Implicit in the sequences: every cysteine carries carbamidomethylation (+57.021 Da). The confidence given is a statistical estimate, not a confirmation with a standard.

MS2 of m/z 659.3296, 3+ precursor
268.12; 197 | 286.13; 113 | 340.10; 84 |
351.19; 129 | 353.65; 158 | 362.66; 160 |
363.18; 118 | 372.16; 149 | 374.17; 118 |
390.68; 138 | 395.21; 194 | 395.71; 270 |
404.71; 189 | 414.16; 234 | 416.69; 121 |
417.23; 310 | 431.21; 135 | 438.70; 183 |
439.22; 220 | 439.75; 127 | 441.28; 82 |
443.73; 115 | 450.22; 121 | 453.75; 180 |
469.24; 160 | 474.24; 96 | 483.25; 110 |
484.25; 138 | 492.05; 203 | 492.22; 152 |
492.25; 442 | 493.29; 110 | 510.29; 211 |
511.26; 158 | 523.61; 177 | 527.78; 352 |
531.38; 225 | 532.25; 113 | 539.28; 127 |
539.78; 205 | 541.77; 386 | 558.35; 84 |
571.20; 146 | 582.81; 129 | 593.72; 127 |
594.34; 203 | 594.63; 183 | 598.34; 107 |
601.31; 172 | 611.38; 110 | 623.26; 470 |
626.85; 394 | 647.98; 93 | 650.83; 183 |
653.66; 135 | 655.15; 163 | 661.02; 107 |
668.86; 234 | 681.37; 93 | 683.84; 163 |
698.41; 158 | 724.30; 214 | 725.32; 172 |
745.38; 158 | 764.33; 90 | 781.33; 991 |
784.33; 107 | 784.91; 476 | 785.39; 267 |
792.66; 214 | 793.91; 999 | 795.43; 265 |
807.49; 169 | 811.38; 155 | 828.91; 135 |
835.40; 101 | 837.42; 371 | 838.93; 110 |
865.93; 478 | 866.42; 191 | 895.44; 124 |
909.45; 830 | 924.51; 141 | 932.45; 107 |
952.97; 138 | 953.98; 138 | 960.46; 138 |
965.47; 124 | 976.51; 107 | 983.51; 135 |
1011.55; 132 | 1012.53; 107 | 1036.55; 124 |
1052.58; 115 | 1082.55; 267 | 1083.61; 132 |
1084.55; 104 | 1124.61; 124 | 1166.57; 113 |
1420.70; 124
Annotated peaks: y3 (363.18), y4 (492.22), y5 (623.26), y6 (724.30), y6^2 (362.66), y7 (781.33), y14^2 (745.38), y15^2 (793.91), y16^2 (837.42), y17^2 (865.93), y18^2 (909.45), y19^2 (952.97), b11 (983.51), b11^2 (492.25), b12 (1082.55), b12^2 (541.77), b13^2 (598.34), b14^2 (626.85), y6-H2O^2 (353.65), y8-H2O^2 (438.70), y15-H2O^2 (784.91), y15-NH3^2 (785.39), y16-NH3^2 (828.91), b5-H2O (372.16), b11-H2O (965.47), b11-H2O^2 (483.25), b15-NH3^2 (668.86), p-NH3^3 (653.66), internal-PARPA (493.29)
ID: ASSGSPARPATVLGTMEMGR, almost certain
PTMs: none | Elemental formula: C80H138N26O28S2 | Error: +2.8 ppm | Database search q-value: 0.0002 | Precursor neutral mass: 1974.967 Da

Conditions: This one is from Ovis aries. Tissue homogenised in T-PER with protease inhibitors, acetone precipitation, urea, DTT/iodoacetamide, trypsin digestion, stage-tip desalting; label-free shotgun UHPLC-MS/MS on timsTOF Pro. The enzyme used for digestion was trypsin. For these measurements the instrument was timsTOF Pro.